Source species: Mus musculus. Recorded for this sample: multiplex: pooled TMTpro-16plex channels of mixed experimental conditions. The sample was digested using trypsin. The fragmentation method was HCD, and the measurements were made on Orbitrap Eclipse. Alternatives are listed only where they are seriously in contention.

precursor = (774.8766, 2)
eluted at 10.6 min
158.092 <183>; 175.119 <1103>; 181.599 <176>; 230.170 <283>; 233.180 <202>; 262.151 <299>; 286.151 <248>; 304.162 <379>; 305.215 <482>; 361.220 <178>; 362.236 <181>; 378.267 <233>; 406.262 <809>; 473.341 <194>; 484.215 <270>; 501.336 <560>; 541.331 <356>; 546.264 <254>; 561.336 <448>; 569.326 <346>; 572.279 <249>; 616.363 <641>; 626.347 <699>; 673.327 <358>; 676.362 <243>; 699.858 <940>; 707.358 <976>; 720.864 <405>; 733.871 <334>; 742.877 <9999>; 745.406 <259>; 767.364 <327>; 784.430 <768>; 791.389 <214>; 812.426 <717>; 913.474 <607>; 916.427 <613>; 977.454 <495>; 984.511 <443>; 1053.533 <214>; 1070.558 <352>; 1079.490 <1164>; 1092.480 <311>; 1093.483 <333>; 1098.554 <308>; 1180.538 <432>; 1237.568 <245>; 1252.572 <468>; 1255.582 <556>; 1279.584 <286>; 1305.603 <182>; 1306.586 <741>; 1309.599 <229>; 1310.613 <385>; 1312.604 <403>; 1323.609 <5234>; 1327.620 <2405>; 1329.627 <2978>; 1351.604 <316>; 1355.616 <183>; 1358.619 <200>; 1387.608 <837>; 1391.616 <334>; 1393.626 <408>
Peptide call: (tmtpro)-TYGWTANM(ox)ER
Certainty: good, 90%
Calculated monoisotopic mass: 1547.7363 Da
Precursor error: +1.5 ppm
Intensity explained: 44%
Order not fixed by the main ion series: none
Identified fragments:
y1: 175.12
y2: 304.16
b1: 406.26
b2: 569.33
b3: 626.35
b4: 812.43
b5: 913.47
b6: 984.51
b7: 1098.55
y1-NH3: 158.09
y2-H2O: 286.15
y5-CH4SO: 572.28
y6-CH4SO: 673.33
y8-CH4SO: 916.43
y9-CH4SO: 1079.49
a1: 378.27
a2: 541.33
a4: 784.43
a7: 1070.56
parent-CH4SO++: 742.88
tag ion: 305.22